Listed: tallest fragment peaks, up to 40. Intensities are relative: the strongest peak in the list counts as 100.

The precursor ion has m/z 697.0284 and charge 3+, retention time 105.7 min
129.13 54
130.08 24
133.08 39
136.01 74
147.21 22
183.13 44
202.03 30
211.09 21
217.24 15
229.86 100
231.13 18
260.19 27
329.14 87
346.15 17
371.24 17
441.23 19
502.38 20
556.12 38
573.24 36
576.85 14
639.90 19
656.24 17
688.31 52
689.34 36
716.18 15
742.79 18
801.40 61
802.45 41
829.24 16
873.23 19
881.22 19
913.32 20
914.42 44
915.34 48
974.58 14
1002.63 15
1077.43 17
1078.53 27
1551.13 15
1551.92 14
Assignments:
y1 +K	147.21
y2 +L	260.19
y4 +LE	502.38
y5 +A	573.24
y6 +D	688.31
y7 +L	801.40
y8 +L	914.42
y9 +Y	1077.43
y15++	881.22
b2 +ND	229.86
b3 +V	329.14
b16++	915.34
y1-H2O	129.13
y3-H2O	371.24
a2	202.03
Y immonium	136.01
Best match: NDVPITEDQYLLDALELK, almost certain, 99%
Modified residues: none; Precursor mass error: +0.3 ppm; Share of listed intensity explained: 57%; Backbone bonds with an ion: 10 of 17; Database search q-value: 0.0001; Protein match: LOC100037176 protein (LOC100037176, A2VD69); Species: Xenopus laevis; Stretches of unproven order: N1-D2, P4-Q9, L15-E16

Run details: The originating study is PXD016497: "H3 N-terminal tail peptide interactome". The sample comes from Xenopus laevis. Experimental condition: material: egg extract; extract: biotinylated H3.3 N-terminal tail peptide pull-down, streptavidin beads. Proteolysis: trypsin. Instrument = Orbitrap Fusion; fragmentation = HCD. The fragment scans are low resolution (about ±0.5 m/z).